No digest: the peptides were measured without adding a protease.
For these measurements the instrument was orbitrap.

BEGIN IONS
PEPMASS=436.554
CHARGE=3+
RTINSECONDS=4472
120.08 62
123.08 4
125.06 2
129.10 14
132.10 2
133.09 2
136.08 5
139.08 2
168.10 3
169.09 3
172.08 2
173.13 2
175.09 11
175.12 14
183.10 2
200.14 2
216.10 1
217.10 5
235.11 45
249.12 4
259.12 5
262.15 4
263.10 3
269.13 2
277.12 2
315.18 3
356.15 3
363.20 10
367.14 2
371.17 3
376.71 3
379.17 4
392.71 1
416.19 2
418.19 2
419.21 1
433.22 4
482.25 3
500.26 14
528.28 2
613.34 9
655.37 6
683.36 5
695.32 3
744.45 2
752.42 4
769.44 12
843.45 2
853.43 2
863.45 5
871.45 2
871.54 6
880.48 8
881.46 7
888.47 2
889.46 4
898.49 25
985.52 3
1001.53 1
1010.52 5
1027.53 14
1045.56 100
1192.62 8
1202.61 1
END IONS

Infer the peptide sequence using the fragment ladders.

A precursor at m/z 436.554 with charge 3+ means a neutral mass of 1306.640 Da.

Series: y; read from: C-terminus; start: water plus a proton (19.018):
y1 175.12: +156.10 = R
y2 262.15: +87.03 = S
y3 363.20: +101.05 = T
y4 500.26: +137.06 = H
y5 613.34: +113.08 = L/I
y6 769.44: +156.10 = R
y7 898.49: +129.05 = E
y8 1045.56: +147.07 = F
y9 1192.62: +147.06 = F
Intact peptide (MH+) less the final y ion: 115.03 = D

Take a proton (1.007) as the start and read the b series from the N-terminus:
b2 263.10: +262.09 = perhaps D + F, or M + M (order unknown)
b? 695.32: +432.22 = unidentified residues

The assignment is DFFERLHTSR, and calculation gives its mass as 1306.642 Da. The masses do not tell L from I, so that choice is not read from the ladders.

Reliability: 0.99
Marked peaks:
imm F: 120.08
y_1: 175.12
a_2: 235.11
FE-CO internal: 249.12
y_2: 262.15
b_2: 263.10
FE internal: 277.12
y_3: 363.20
y_6-NH3++: 376.71
FER internal: 433.22
y_4-H2O: 482.25
y_4: 500.26
y_5: 613.34
b_5: 695.32
y_6-NH3: 752.42
y_6: 769.44
y_7-H2O: 880.48
y_7-NH3: 881.46
y_7: 898.49
y_8: 1045.56
y_9: 1192.62